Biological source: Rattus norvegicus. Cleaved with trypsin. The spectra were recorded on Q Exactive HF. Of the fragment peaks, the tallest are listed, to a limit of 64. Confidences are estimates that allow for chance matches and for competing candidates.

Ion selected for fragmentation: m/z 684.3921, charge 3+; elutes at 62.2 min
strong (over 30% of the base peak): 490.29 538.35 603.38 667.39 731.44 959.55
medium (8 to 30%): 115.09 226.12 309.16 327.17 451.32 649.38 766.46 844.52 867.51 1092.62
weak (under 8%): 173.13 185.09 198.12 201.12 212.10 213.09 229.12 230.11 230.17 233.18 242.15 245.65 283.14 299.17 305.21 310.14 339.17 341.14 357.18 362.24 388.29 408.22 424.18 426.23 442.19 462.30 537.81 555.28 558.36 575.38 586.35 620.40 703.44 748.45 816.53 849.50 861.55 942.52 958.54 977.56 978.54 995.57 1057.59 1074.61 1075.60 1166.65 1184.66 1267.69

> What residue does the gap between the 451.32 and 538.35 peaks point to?
Measured gap 87.03 versus residue mass 87.03: a match to serine (S).

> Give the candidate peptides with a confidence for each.
(+304.21)-GQIQLDPQTVESK(+304.21)
Assignment confidence: 0.99

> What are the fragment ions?
int TV-CO	173.13
int DP-CO	185.09
int PQ-CO	198.12
int TV	201.12
int QT-H2O	212.10
int DP	213.09
int PQ	226.12
int LD	229.12
int QT	230.11
int QI	242.15
tag ion	305.21
int PQT-H2O	309.16
int PQT	327.17
int DPQ	341.14
int QLD	357.18
b1	362.24
int PQTV	426.23
int DPQT	442.19
y1	451.32
a2	462.30
b2	490.29
y7-H2O^2	537.81
y2	538.35
int PQTVE	555.28
a3	575.38
b3-NH3	586.35
b3	603.38
y3-H2O	649.38
y3	667.39
a4	703.44
b4	731.44
y4-H2O	748.45
y4	766.46
a5	816.53
b5	844.52
y5-H2O	849.50
y5	867.51
b6-NH3	942.52
b6	959.55
y6-H2O	977.56
y6-NH3	978.54
y6	995.57
y7-H2O	1074.61
y7-NH3	1075.60
y7	1092.62
b8-H2O	1166.65
b8	1184.66
b9-H2O	1267.69

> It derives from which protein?
Active breakpoint cluster region-related protein (Abr, A0A0G2JTR4), residues 594 to 606.